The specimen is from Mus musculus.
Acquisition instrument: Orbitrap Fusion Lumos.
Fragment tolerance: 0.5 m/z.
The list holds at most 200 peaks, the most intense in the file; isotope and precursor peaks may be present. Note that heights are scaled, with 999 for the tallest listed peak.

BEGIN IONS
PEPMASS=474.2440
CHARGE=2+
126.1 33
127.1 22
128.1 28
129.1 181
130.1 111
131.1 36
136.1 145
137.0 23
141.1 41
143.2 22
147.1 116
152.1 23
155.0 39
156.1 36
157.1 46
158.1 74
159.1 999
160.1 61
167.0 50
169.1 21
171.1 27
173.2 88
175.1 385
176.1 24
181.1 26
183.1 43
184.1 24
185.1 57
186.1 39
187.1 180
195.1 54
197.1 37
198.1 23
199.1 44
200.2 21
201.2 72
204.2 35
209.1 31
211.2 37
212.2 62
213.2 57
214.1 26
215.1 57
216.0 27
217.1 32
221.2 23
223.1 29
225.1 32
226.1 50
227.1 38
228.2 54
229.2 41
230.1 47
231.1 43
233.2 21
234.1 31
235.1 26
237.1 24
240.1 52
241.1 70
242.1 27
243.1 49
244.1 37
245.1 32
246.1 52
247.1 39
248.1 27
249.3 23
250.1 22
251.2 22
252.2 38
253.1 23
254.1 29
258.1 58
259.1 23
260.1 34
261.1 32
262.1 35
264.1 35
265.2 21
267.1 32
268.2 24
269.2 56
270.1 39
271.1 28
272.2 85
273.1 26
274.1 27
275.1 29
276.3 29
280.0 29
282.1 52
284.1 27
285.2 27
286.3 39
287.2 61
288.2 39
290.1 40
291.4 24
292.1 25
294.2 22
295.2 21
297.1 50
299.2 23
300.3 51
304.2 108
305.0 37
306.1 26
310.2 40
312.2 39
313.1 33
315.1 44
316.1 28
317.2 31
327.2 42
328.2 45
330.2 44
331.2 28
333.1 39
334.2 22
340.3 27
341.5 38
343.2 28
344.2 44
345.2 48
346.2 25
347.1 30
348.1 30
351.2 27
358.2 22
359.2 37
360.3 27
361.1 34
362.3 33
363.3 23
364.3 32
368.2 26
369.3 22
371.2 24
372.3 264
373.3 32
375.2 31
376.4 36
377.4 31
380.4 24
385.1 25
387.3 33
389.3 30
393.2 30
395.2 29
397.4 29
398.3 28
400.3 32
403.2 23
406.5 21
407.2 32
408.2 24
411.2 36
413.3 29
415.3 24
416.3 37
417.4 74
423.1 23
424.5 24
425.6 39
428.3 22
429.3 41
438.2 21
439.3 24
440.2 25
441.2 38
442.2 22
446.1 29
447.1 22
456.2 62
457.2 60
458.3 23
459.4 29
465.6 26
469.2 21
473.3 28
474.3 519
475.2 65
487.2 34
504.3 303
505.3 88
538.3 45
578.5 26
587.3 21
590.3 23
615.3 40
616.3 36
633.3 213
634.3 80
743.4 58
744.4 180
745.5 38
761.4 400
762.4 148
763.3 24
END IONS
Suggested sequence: DASK(+42.01)SLER
Assignment confidence: 99%
Molecular formula: C38H66N12O16
Calculated mass: 946.4720 Da
Matched intensity: 29%
Bond coverage: 5 of 7
From protein: COMM domain-containing protein 3 (Commd3, Q63829)
Species: Mus musculus
Measured neutral mass: 946.473 Da
Residues whose order the peaks leave open: D1-A2, S5-L6
Fragment matches: 175.1 -> y1 +R; 304.2 -> y2 +E; 504.3 -> y4 +SL; 761.4 -> y6 +SK(+42.01); 187.1 -> b2 +DA; 274.1 -> b3 +S; 744.4 -> y6-NH3; 372.3 -> y6-H2O^2+; 159.1 -> a2; 505.3 -> y4 iso1; 745.5 -> y6-NH3 iso1; 762.4 -> y6 iso1